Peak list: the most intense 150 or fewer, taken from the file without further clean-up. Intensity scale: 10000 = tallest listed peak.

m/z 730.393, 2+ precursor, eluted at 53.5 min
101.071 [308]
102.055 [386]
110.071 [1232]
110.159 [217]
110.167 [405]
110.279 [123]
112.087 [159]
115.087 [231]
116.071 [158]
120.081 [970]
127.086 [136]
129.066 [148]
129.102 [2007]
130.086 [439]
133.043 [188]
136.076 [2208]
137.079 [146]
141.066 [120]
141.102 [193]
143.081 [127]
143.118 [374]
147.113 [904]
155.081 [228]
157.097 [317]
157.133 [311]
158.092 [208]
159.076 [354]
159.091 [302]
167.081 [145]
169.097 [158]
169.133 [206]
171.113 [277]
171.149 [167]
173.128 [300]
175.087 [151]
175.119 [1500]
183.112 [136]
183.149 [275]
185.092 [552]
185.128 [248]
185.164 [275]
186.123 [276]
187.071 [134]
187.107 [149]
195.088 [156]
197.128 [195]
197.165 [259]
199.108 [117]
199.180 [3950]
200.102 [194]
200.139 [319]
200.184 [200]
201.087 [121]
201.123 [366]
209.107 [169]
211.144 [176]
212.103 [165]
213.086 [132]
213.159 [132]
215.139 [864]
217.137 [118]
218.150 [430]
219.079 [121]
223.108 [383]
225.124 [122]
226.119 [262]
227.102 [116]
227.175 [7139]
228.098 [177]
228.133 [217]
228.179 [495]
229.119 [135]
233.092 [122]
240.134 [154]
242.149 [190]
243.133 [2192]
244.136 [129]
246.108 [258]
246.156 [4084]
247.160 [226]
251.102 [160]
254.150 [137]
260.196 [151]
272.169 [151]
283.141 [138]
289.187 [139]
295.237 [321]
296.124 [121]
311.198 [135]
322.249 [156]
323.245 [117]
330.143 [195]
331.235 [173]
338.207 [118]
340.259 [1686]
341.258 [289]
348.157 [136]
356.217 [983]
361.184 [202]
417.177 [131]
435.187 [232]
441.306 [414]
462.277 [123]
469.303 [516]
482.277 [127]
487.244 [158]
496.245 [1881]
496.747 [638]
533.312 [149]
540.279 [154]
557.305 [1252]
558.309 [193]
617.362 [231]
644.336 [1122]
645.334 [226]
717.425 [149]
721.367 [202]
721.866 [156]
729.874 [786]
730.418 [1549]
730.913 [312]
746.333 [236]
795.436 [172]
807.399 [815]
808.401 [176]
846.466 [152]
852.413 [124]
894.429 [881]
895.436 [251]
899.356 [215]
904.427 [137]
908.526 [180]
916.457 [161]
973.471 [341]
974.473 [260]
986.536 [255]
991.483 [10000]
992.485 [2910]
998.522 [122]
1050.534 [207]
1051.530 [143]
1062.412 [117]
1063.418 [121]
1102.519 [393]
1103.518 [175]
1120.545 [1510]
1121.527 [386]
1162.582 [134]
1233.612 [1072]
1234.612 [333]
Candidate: LLLEPSYSPVDAR
Certainty: 99%
Next best: none close
Modified residues: none
Matched intensity: 68%
Bonds covered: 10 of 12
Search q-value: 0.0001
Measured neutral mass: 1458.771 Da
Annotation: 175.119 y1, 246.156 y2, 361.184 y3, 557.305 y5, 644.336 y6, 807.399 y7, 894.429 y8, 991.483 y9, 496.245 y9++, 1233.612 y11, 227.175 b2, 340.259 b3, 469.303 b4, 158.092 y1-NH3, 540.279 y5-NH3, 973.471 y9-H2O, 487.244 y9-H2O++, 1102.519 y10-H2O, 322.249 b3-H2O, 199.180 a2, 441.306 a4, 157.097 int PS-CO, 159.076 int DA-CO, 167.081 int PS-H2O, 169.133 int PV-CO, 185.092 int PS, 187.071 int DA, 197.128 int PV, 199.108 int EP-CO, 215.139 int LE-CO, 223.108 int SY-CO, 225.124 int LE-H2O, 227.102 int EP, 233.092 int SY-H2O, 243.133 int LE, 251.102 int SY, 330.143 int PSY-H2O, 338.207 int LLE-H2O, 348.157 int PSY, 356.217 int LLE, 435.187 int PSYS, 102.055 imm(E), 112.087 imm(R-NH3), 136.076 imm(Y), 137.079 imm(Y) iso1, 200.184 a2 iso1, 228.179 b2 iso1, 244.136 int LE iso1, 247.160 y2 iso1, 496.747 y9++ iso1, 558.309 y5 iso1, 645.334 y6 iso1, 808.401 y7 iso1, 895.436 y8 iso1, 974.473 y9-H2O iso1, 992.485 y9 iso1, 1103.518 y10-H2O iso1, 1234.612 y11 iso1

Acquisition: Species of origin: Moorella thermoacetica ATCC 39073. Conditions of this sample: strain: ATCC 39073; material: spores; treatment: sporulation at 55 °C; medium: meat liver agar; extract: total spore protein extract. For digestion, trypsin was used. Note that the data were acquired on Exactive Plus with HCD fragmentation.